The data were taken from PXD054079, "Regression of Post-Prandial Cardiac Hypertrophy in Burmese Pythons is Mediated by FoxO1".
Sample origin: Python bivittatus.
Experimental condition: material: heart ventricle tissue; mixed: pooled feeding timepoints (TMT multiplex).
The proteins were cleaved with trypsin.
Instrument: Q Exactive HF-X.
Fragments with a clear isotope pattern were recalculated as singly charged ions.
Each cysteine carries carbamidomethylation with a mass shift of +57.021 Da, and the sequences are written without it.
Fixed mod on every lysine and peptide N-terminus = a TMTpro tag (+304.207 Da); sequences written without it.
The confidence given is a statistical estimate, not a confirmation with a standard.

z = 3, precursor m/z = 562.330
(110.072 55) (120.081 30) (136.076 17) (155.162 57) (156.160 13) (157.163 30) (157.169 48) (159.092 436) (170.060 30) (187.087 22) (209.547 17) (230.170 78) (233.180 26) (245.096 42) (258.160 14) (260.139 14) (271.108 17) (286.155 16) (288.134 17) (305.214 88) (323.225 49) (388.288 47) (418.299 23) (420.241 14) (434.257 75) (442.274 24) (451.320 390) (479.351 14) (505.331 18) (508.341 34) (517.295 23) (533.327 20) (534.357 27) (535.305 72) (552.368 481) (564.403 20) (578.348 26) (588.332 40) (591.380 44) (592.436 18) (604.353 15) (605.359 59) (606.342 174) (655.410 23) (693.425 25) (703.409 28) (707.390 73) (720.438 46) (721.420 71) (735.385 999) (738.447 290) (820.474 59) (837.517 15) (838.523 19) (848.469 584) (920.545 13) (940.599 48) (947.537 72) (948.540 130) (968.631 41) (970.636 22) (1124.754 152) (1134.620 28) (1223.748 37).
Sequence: ETAELVWTK - 99%
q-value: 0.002
Protein: Titin (TTN, A0A9F5I8Y1)
Residues: 17113-17121
Organism: Python bivittatus
Precursor neutral mass: 1683.968 Da
Order not fixed by the main ion series: none
Peak annotations:
(110.072 55)(?) (120.081 30)(?) (136.076 17)(?) (155.162 57)(?) (156.160 13)(?) (157.163 30)(?) (157.169 48)(?) (159.092 436)(immonium W) (170.060 30)(?) (187.087 22)(?) (209.547 17)(?) (230.170 78)(?) (233.180 26)(?) (245.096 42)(?) (258.160 14)(VW-CO internal) (260.139 14)(WT-CO internal) (271.108 17)(?) (286.155 16)(VW internal) (288.134 17)(WT internal) (305.214 88)(cleaved tag) (323.225 49)(?) (388.288 47)(?) (418.299 23)(?) (420.241 14)(?) (434.257 75)(b1) (442.274 24)(?) (451.320 390)(y1) (479.351 14)(?) (505.331 18)(?) (508.341 34)(?) (517.295 23)(b2-H2O) (533.327 20)(?) (534.357 27)(y2-H2O) (535.305 72)(b2) (552.368 481)(y2) (564.403 20)(?) (578.348 26)(a3) (588.332 40)(b3-H2O) (591.380 44)(?) (592.436 18)(?) (604.353 15)(?) (605.359 59)(?) (606.342 174)(b3) (655.410 23)(?) (693.425 25)(?) (703.409 28)(?) (707.390 73)(a4) (720.438 46)(y3-H2O) (721.420 71)(y3-NH3) (735.385 999)(b4) (738.447 290)(y3) (820.474 59)(a5) (837.517 15)(y4) (838.523 19)(?) (848.469 584)(b5) (920.545 13)(?) (940.599 48)(?) (947.537 72)(b6) (948.540 130)(?) (968.631 41)(?) (970.636 22)(?) (1124.754 152)(?) (1134.620 28)(?) (1223.748 37)(?).